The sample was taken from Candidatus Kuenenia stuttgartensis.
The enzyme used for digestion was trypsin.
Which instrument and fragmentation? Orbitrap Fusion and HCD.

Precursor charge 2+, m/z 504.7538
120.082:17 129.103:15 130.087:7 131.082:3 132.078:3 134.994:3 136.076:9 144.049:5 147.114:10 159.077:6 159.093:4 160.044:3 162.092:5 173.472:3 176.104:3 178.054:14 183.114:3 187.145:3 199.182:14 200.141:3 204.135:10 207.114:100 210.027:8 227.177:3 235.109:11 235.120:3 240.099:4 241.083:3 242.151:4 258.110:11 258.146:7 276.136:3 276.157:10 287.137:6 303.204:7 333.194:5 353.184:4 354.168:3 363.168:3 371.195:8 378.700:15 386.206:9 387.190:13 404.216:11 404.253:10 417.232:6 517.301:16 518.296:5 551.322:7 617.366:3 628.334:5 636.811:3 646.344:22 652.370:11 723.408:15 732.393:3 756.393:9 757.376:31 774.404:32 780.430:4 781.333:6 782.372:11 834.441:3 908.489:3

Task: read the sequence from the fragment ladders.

Since the precursor at m/z 504.7538 has charge 2+, its neutral mass is 1007.493 Da.

y series, read from the C-terminus, beginning at water plus a proton (19.018):
y1 147.114: +128.096 = K
y2 276.157: +129.043 = E
y3 404.216: +128.059 = Q
y4 517.301: +113.085 = L/I
y5 646.344: +129.043 = E
y6 774.404: +128.060 = Q
What remains between the final y ion and the whole peptide (MH+)? 234.10 = a gap that could be A + Y, or F + S, or H + P

Series: b; read from: N-terminus; start: a proton (1.007):
b2 235.109: +234.102 = a gap that could be A + Y, or F + S, or H + P
b3 363.168: +128.059 = Q

What the steps support is [gap 234.102]QELQEK; they leave the rest open. Read L as L or I.

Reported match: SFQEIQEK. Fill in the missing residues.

Gap 234.102 -> SF (234.100)
Calculated mass 1007.492 Da; observed 1007.493 Da.

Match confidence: 0.99
Fragment annotation:
y1	147.114
y2	276.157
y3	404.216
y4	517.301
y5	646.344
y6	774.404
b2	235.109
b3	363.168
y1-H2O	129.103
y1-NH3	130.087
y2-H2O	258.146
y3-H2O	386.206
y3-NH3	387.190
y5-H2O	628.334
y6-H2O	756.393
y6-NH3	757.376
y6-H2O²⁺	378.700
a2	207.114
int(QE-H2O)	240.099
int(IQ)	242.151
int(QE)	258.110
int(FQ)	276.136
int(QEI-H2O)	353.184
int(QEI)	371.195
immonium F	120.082